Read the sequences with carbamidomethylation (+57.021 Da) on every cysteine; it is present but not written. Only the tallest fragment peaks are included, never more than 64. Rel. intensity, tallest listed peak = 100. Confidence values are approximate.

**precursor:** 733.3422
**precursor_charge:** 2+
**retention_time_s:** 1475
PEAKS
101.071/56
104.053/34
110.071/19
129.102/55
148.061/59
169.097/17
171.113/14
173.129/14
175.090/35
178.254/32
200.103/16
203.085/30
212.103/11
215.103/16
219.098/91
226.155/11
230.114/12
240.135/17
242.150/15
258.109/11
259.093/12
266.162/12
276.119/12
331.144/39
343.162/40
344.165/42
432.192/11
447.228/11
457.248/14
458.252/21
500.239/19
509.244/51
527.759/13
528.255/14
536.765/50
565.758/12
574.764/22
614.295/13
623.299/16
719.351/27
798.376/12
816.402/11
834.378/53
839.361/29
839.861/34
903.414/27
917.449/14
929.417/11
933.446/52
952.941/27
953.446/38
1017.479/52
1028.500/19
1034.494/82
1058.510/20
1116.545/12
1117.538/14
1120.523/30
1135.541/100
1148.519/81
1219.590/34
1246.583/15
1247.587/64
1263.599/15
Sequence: MAQTTVDRNMVAE
Reliability: 99%
Calculated mass: 1464.6701 Da | Precursor error: -0.2 ppm | Bond coverage: 10 of 12 | Protein: Sphingosine-1-phosphate lyase 1 (SGPL1, O95470) | Species: Homo sapiens | Observed mass: 1464.670 Da | Specificity: one end was not made by the enzyme | Order not fixed by the main ion series: M1-A2, R8-N9
Identified fragments: 148.061 y1; 219.098 y2; 719.351 y6; 834.378 y7; 933.446 y8; 1034.494 y9; 1135.541 y10; 1263.599 y11; 203.085 b2; 331.144 b3; 432.192 b4; 1017.479 b9; 509.244 b9^2; 1148.519 b10; 574.764 b10^2; 1247.587 b11; 1117.538 y10-H2O; 1246.583 y11-NH3; 623.299 y11-H2O^2; 614.295 b6-H2O; 500.239 b9-H2O^2; 565.758 b10-H2O^2; 175.090 a2; 1120.523 a10; 1219.590 a11; 171.113 int VA; 200.103 int AQ; 212.103 int QT-H2O; 215.103 int VD; 230.114 int QT; 101.071 imm. Q; 104.053 imm. M

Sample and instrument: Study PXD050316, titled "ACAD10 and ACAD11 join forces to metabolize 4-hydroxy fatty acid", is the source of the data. Sample from Homo sapiens. Protease used: Glu-C. The instrument was Orbitrap Fusion Lumos, and the fragmentation method was HCD.